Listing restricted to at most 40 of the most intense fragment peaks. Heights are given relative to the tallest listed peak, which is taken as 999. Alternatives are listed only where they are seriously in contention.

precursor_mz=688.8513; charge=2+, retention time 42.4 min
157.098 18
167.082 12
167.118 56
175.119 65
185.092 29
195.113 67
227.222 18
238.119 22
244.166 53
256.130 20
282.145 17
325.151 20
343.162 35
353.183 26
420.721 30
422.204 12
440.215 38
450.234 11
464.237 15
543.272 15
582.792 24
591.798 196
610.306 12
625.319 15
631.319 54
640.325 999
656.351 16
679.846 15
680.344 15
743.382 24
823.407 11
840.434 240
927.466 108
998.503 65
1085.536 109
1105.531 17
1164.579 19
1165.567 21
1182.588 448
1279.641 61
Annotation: 175.119: y1, 656.351: y6, 743.382: y7, 840.434: y8, 420.721: y8^2, 927.466: y9, 464.237: y9^2, 998.503: y10, 1085.536: y11, 543.272: y11^2, 1182.588: y12, 591.798: y12^2, 1279.641: y13, 640.325: y13^2, 195.113: b2, 450.234: b5, 823.407: y8-NH3, 1164.579: y12-H2O, 1165.567: y12-NH3, 582.792: y12-H2O^2, 631.319: y13-H2O^2, 167.118: a2, 679.846: precursor-H2O^2, 680.344: precursor-NH3^2, 157.098: internal PS-CO, 167.082: internal PS-H2O, 185.092: internal PS, 238.119: internal PSA-H2O, 256.130: internal PSA, 282.145: internal PPS, 343.162: internal PSAS, 353.183: internal PPSA, 440.215: internal PPSAS
Top candidate: PPPSASPSGSLSHR, 99%
Formula: C58H93N19O20
Calculated monoisotopic mass: 1375.6844 Da
Mass error: +2.6 ppm
Peptide ends: one end was not made by the enzyme
Residues the ladder does not order: G9-H13

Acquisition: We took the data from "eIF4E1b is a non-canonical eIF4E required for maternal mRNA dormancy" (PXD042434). The material is from Danio rerio. Digestion was done with trypsin. Fragmentation was done with HCD.